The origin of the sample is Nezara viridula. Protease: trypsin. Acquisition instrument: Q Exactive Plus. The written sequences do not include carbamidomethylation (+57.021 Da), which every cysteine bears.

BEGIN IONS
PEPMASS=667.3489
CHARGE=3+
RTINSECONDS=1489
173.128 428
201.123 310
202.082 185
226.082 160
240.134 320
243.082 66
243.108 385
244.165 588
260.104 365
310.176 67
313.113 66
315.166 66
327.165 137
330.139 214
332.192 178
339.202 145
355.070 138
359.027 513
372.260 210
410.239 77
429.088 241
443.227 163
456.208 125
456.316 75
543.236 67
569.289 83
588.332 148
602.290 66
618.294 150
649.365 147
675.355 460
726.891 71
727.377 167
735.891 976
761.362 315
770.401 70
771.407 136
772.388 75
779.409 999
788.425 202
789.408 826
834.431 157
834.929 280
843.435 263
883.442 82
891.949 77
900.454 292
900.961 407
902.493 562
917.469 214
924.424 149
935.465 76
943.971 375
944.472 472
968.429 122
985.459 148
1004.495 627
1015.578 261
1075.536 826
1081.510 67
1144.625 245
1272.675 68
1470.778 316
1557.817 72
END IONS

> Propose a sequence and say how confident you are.
LSNQSPTQELLNSSEKPK [very strong, 99%]

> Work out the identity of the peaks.
y_14++ 779.41 | y_13++ 735.89 | y_7+ 789.41 | y_2+ 244.17 | y_8+ 902.49 | y_17++ 13C 944.47 | a_2+ 173.13 | y_16++ 13C 900.96 | NQ internal 243.11 | y_17++ 943.97 | y_13+ 1470.78 | b_2+ 201.12 | y_16++ 900.45 | y_15-NH3++ 834.93 | y_15++ 843.44 | y_9+ 1015.58 | y_10+ 1144.63 | SNQ internal 330.14 | y_3+ 372.26 | SN internal 202.08 | y_13-NH3++ 727.38 | b_4+ 443.23 | y_15-H2O++ 834.43 | y_5+ 588.33 | b_9+ 985.46 | PTQ internal 327.17 | y_7-H2O+ 771.41 | PTQE internal 456.21 | b_9-NH3+ 968.43 | PTQEL internal 569.29 | y_16-NH3++ 891.95 | y_17-NH3++ 935.47 | y_7-NH3+ 772.39 | y_14+ 1557.82 | y_13-H2O++ 726.89 | y_14-H2O++ 770.40 | y_11+ 1272.68 | b_10-NH3+ 1081.51 | b_3+ 315.17